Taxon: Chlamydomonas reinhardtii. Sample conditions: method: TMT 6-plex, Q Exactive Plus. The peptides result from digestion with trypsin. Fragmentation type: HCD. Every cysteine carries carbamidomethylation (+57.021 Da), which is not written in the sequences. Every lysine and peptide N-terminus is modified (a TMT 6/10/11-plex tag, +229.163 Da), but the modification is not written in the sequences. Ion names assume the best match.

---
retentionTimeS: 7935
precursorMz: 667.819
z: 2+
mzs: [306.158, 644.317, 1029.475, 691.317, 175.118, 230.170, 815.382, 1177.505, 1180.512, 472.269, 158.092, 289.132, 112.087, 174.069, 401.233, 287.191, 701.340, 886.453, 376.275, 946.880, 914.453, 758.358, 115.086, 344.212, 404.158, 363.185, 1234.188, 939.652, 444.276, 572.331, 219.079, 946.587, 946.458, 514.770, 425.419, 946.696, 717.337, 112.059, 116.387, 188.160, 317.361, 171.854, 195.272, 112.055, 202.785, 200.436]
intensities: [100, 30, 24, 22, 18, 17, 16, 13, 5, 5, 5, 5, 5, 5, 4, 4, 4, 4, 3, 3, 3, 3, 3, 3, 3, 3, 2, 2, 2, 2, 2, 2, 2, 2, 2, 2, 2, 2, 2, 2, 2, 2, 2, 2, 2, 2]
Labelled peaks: imm(R-NH3) = 112.09, y1-NH3 = 158.09, y1 = 175.12, intact tag = 230.17, b1 = 287.19, y2-NH3 = 289.13, y2 = 306.16, b2 = 344.21, b3 = 401.23, y3-NH3 = 404.16, a4 = 444.28, b4 = 472.27, b6 = 644.32, y7 = 691.32, b7 = 701.34, b8 = 758.36, b9 = 815.38, a10 = 886.45, b10 = 914.45, b11 = 1029.48
Best match: GGGAGDGGGVDMR (confidence 99%)
Molecular formula: C49[13C]4H88N17[15N]O20S; Calculated monoisotopic mass: 1333.6248 Da; Explained intensity: 79%; Bond coverage: 11 of 12; Protein: Uncharacterized protein (CHLRE_16g658900v5, A0A2K3CTE7); Species: Chlamydomonas reinhardtii; Precursor neutral mass: 1333.623 Da; Order not fixed by the main ion series: G5-D6